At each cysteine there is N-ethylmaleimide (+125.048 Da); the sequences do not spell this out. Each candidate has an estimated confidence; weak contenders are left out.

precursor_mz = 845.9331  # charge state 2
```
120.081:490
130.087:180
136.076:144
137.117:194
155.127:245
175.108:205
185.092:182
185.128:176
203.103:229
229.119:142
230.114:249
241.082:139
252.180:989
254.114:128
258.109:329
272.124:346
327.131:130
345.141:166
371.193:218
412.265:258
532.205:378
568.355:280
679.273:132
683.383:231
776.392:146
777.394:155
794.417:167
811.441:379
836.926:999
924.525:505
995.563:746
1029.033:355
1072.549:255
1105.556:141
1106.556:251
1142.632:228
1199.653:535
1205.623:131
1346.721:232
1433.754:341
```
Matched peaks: 155.127: y1 +K(+8) | 412.265: y4 +SAV | 568.355: y6 +GV | 683.383: y7 +D | 811.441: y8 +Q | 924.525: y9 +L | 995.563: y10 +A | 1142.632: y11 +F | 1199.653: y12 +G | 1346.721: y13 +F | 1433.754: y14 +S | 258.109: b2 +QE | 345.141: b3 +S | 137.117: y1-H2O | 794.417: y8-NH3 | 241.082: b2-NH3 | 327.131: b3-H2O | 532.205: b5-NH3 | 679.273: b6-NH3 | 230.114: a2 | 836.926: parent-H2O²⁺ | 185.128: internal-AL | 272.124: internal-DGV | 120.081: imm F
Proposed peptides:
1. QESFGFALQDGVSAVK(+8), probability 99%
Molecular formula: C69[13C]6H115N17[15N]2O25
Theoretical neutral mass: 1689.8453 Da
Error: +3.7 ppm
Source protein: protein-serine/threonine phosphatase (PpD3, Q9VH81)
Protein positions: 96-111
Species: Drosophila melanogaster
Order not fixed by the main ion series: Q1-E2, G11-V12, S13-V15

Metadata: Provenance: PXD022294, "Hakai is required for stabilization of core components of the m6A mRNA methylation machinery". In terms of species, the sample is from Drosophila melanogaster. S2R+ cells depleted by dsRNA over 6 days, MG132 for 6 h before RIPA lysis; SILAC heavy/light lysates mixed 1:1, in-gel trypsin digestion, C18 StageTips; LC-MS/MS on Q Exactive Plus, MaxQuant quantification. Conditions of this sample: strain: S2R+; material: cells; silac mix: Hakai knockdown (heavy) vs lacZ control knockdown (light), forward. Digestion was done with trypsin. The fragmentation method was HCD, and the measurements were made on Q Exactive Plus.